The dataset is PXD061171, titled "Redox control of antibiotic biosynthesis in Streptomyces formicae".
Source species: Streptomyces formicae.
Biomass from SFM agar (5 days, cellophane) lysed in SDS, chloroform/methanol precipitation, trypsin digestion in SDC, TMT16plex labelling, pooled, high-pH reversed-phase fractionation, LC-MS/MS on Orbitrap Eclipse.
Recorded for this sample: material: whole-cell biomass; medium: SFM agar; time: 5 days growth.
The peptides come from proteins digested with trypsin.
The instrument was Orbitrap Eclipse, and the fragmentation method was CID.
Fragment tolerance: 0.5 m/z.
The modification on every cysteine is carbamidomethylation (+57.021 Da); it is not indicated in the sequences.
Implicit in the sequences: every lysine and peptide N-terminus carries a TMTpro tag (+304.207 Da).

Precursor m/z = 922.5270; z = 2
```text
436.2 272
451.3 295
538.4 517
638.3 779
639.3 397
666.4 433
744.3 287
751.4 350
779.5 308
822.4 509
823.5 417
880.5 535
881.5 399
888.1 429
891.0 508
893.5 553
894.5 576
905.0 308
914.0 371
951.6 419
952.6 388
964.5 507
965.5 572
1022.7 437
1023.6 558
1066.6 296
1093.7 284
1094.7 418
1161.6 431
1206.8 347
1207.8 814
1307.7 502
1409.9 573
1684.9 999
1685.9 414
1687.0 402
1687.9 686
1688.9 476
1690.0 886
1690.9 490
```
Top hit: MSDLAAATLQSK (99%)
PTMs: only the fixed ones; Precursor error: +1.3 ppm; Precursor neutral mass: 1843.039 Da
Interpreted peaks: b1 = 436.2, y1 = 451.3, y2 = 538.4, b3 = 638.3, b3 isotope = 639.3, y3 = 666.4, b4 = 751.4, y4 = 779.5, b5 = 822.4, y5 = 880.5, b6 = 893.5, y6 = 951.6, b7 = 964.5, y7 = 1022.7, y8 = 1093.7, y9 = 1206.8